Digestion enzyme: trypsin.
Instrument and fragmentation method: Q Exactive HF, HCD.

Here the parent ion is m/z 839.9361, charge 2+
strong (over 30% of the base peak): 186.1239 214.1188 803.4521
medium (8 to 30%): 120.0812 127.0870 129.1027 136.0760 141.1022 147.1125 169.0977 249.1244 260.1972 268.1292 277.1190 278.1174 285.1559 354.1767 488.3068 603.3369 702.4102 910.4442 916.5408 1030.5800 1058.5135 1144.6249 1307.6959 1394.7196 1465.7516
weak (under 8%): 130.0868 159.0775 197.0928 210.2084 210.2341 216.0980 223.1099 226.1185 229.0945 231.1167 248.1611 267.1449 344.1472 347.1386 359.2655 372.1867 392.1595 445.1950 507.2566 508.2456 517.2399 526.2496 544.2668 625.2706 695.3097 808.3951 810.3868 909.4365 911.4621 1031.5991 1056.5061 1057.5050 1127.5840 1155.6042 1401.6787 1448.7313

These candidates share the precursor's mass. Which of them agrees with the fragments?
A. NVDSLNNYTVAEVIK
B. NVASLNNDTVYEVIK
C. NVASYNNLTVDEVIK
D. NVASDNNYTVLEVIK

Option C, NVASYNNLTVDEVIK. Count the b and y ions that match: 6 for A, 10 for B, 16 for C and 10 for D.

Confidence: secure, 99%
Peak labels:
mz,ion
129.1027,y1-H2O
130.0868,y1-NH3
136.0760,imm. Y
147.1125,y1
159.0775,internal-AS
186.1239,a2
197.0928,b2-NH3
214.1188,b2
229.0945,internal-NN
260.1972,y2
267.1449,b3-H2O
268.1292,b3-NH3
285.1559,b3
344.1472,internal-VDE
354.1767,b4-H2O
359.2655,y3
372.1867,b4
392.1595,internal-YNN
445.1950,internal-TVDE
488.3068,y4
517.2399,b5-H2O
603.3369,y5
702.4102,y6
803.4521,y7
916.5408,y8
1030.5800,y9
1058.5135,b10-H2O
1127.5840,y10-NH3
1144.6249,y10
1307.6959,y11
1394.7196,y12
1401.6787,b13-H2O
1448.7313,y13-NH3
1465.7516,y13